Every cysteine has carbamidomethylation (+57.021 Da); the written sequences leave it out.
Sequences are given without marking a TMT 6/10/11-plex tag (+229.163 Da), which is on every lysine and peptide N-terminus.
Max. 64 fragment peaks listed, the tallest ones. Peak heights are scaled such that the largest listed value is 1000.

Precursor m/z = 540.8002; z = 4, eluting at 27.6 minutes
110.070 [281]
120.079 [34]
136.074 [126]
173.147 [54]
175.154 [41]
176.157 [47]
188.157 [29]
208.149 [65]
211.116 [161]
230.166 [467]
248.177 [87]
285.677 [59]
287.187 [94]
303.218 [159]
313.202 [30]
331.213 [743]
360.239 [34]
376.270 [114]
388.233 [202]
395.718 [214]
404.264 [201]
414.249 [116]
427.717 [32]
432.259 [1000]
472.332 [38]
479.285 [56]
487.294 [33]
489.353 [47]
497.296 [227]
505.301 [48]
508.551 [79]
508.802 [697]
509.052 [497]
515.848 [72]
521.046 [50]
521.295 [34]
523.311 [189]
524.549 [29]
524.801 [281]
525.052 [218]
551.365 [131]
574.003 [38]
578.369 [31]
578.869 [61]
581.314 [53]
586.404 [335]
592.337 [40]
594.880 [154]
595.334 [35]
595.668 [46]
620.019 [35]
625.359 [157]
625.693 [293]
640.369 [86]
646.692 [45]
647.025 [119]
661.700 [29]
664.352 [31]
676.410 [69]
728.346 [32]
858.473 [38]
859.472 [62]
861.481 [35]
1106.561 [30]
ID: M[Oxidation]REM[Oxidation]YSASKPLK
P(correct): 0.90
Modifications: oxidation on M1 and oxidation on M4 | Monoisotopic mass: 2159.2051 Da | Error: -15.5 ppm | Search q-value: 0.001 | Precursor neutral mass: 2159.172 Da | Residues whose order the peaks leave open: R2-M4
Identified fragments:
m/z 136.07: Y immonium
m/z 230.17: cleaved tag
m/z 376.27: y1
m/z 472.33: y4^2
m/z 489.35: y2
m/z 505.30: a2
m/z 515.85: y5^2
m/z 524.80: p-64^4
m/z 525.05: p-64^4+i
m/z 551.37: y6^2
m/z 586.40: y3
m/z 594.88: y7^2
m/z 595.33: y11^3
m/z 595.67: y11^3+i
m/z 676.41: y8^2

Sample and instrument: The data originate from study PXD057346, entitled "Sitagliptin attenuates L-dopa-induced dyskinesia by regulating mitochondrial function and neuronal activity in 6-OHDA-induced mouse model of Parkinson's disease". The specimen is from Mus musculus. Sample conditions: run type: fraction series; material: striatum; mixed conditions: vehicle + L-dopa and sitagliptin + L-dopa; fraction: fraction 01. Digestion enzyme: trypsin. The measurements used Orbitrap Exploris 240 as the mass spectrometer and HCD for fragmentation.